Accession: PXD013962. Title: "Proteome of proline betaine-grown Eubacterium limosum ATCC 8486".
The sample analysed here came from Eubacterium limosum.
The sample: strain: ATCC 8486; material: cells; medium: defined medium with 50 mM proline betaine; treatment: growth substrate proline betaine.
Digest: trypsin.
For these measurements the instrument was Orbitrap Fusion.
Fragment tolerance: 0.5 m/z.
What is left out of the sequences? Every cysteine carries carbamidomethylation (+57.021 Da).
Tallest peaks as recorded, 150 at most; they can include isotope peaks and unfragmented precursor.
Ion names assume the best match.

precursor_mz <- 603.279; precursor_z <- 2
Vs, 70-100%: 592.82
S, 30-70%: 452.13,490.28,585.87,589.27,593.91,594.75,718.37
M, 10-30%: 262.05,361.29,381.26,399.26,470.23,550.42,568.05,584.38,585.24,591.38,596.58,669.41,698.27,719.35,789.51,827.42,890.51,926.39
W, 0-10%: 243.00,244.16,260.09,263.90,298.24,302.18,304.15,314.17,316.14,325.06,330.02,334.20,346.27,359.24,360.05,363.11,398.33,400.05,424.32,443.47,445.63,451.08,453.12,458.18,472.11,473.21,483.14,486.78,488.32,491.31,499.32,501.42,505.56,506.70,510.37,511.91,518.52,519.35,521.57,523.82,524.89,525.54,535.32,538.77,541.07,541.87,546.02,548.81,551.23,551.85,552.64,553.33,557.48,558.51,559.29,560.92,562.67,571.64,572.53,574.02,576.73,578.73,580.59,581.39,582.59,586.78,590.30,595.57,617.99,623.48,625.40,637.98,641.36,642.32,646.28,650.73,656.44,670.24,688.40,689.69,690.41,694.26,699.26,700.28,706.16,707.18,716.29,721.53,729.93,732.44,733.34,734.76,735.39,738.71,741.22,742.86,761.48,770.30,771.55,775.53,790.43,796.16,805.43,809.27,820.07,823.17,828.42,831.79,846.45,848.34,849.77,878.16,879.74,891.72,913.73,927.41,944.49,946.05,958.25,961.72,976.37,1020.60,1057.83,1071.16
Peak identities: y2-H2O 244.16 | y2 262.05 | b3 316.14 | y3 361.29 | b4-H2O 399.26 | b5-H2O 470.23 | b5 488.32 | y4 490.28 | y4 iso1 491.31 | y5 589.27 | y5 iso1 590.30 | b7-H2O 698.27 | b7-H2O iso1 699.26 | b7 716.29 | y6 718.37 | y6 iso1 719.35 | y7 789.51 | y7 iso1 790.43 | b8-H2O 827.42 | b8-H2O iso1 828.42 | y8 890.51 | b9-H2O 926.39 | b9-H2O iso1 927.41
Call: EGETAEVEVDK
Probability: 99%
Modified residues: none
Formula: C49H80N12O23
Calculated mass: 1204.5459 Da
Backbone bonds with an ion: 7 of 10
Precursor neutral mass: 1204.543 Da
Order not shown by the fragments: E1-E3, D10-K11